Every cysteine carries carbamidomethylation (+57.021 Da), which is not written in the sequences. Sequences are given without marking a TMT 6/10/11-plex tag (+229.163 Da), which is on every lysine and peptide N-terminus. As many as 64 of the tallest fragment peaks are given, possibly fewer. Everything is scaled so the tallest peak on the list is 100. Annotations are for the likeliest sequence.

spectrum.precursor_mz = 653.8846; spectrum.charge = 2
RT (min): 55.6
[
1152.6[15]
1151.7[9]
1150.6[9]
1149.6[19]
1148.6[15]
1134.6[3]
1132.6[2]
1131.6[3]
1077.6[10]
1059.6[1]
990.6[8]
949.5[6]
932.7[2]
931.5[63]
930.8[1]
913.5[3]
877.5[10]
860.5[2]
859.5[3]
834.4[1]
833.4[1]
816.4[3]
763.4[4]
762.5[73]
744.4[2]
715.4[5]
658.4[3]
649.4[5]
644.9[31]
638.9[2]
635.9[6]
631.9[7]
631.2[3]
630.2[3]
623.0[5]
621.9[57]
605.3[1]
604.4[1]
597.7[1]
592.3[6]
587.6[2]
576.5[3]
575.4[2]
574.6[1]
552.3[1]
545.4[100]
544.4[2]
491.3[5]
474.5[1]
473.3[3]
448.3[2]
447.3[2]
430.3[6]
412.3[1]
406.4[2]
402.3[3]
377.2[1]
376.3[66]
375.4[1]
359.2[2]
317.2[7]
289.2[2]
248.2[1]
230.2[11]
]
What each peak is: 376.3 -> y1 +K, 491.3 -> y2 +D, 592.3 -> y3 +T, 649.4 -> y4 +G, 762.5 -> y5 +L, 877.5 -> y6 +D, 990.6 -> y7 +L, 317.2 -> b1 +S, 430.3 -> b2 +L, 545.4 -> b3 +D, 658.4 -> b4 +L, 715.4 -> b5 +G, 816.4 -> b6 +T, 931.5 -> b7 +D, 473.3 -> y2-H2O, 744.4 -> y5-H2O, 859.5 -> y6-H2O, 913.5 -> b7-H2O, 402.3 -> a2, 644.9 -> prec-H2O²⁺, 377.2 -> y1 isotope, 474.5 -> y2-H2O isotope, 763.4 -> y5 isotope, 932.7 -> b7 isotope
Sequence: SLDLGTDK
Reliability: secure
Competing matches: none
Modifications: only the fixed ones
Chemical formula: C51[13C]8H101N11[15N]2O19
Error: +0.1 ppm
Bond coverage: 7 of 7
Source protein: ATP-dependent RNA helicase DDX1 (DDX1, Q92499)
Protein positions: 155-162
Specificity: one end was not made by the enzyme
Residues whose order the peaks leave open: none

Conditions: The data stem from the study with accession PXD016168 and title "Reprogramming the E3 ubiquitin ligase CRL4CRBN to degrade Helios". This sample is of Homo sapiens origin. Experimental condition: run type: fraction series; strain: Jurkat; material: cells; health: T-cell acute lymphoblastic leukemia cell line; time: 4 hours; tmt channels: vehicle (DMSO) x3, ALV1 1 µM, ALV2 1 µM; fraction: 6. Digestion: trypsin. Acquired on Orbitrap Fusion Lumos with CID. MS2 resolution: low (0.5 m/z tolerance).